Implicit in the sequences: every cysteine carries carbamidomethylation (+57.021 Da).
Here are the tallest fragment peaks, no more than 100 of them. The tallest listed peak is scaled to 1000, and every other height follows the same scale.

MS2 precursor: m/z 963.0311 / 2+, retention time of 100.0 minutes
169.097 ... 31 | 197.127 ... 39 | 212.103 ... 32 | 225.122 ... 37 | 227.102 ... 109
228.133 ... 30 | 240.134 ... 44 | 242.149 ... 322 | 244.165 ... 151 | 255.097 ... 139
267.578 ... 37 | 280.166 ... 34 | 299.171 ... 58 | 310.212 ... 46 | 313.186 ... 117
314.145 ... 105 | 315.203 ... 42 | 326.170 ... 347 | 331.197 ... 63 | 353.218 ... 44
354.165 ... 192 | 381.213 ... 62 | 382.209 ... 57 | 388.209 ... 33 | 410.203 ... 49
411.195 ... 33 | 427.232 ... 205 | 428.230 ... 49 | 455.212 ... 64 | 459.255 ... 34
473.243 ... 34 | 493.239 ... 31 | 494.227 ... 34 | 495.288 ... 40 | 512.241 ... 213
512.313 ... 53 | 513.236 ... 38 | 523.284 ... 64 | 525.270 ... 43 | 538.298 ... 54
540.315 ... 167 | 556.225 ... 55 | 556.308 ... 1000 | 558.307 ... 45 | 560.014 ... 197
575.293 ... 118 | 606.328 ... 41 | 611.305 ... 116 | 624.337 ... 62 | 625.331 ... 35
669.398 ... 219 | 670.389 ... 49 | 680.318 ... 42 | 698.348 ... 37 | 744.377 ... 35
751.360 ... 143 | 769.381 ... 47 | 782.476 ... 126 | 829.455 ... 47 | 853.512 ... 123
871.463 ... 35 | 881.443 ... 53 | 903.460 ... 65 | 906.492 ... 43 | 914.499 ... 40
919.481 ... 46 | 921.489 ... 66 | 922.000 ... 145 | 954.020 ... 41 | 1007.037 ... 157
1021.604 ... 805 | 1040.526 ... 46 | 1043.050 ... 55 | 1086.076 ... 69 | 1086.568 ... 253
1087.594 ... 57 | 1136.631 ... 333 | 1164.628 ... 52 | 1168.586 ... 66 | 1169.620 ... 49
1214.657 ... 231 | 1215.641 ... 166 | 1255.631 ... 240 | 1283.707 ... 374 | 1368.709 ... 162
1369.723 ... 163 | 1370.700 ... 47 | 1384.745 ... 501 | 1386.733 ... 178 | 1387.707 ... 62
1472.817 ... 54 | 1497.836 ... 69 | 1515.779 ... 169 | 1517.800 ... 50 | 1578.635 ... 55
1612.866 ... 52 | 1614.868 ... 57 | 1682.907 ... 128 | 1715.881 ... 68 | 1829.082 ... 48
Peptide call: LQANLTFDPAALLPGASPK picked at isotope +1
Match confidence: fairly high, 90%
Lower-ranked matches: nothing close
Mods: none
Bonds covered: 14 of 18
Protein: CapZ-interacting protein (RCSD1, Q6JBY9)
Organism: Homo sapiens
Observed mass: 1924.048 Da (M+1 peak)
Stretches of unproven order: L1-Q2, P9-A10, G15-A16, P18-K19
Marked peaks: 556.308 [y6]; 1021.604 [y11]; 1384.745 [y14]; 1283.707 [y13]; 1136.631 [y12]; 242.149 [b2]; 669.398 [y7]; 427.232 [b4]; 540.315 [b5]; 244.165 [y2]; 1682.907 [y17]; 782.476 [y8]; 853.512 [y9]; 313.186 [b3]; 314.145 [int QAN]; 1497.836 [y15]; 903.460 [b8]; 523.284 [b5-NH3]; 331.197 [y3]; 624.337 [b6-NH3]; 299.171 [int ANL]; 538.298 [y6-H2O]; 410.203 [b4-NH3]; 353.218 [int PAAL]; 240.134 [int PAA]; 954.020 [parent-NH3^2+]; 225.122 [b2-NH3]; 459.255 [y5]; 169.097 [int PA]; 228.133 [int NL]

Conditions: Sampled organism(s): Homo sapiens. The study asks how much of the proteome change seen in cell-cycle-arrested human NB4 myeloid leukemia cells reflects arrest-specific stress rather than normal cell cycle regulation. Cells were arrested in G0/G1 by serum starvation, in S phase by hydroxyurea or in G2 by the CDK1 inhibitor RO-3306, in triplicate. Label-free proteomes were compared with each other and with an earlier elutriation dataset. The sample: strain: NB4; material: cells; medium: RPMI-1640; method: label-free nanoLC-MS/MS, Q Exactive, Top10 HCD. The enzyme used for digestion was trypsin. Fragmentation mode: HCD.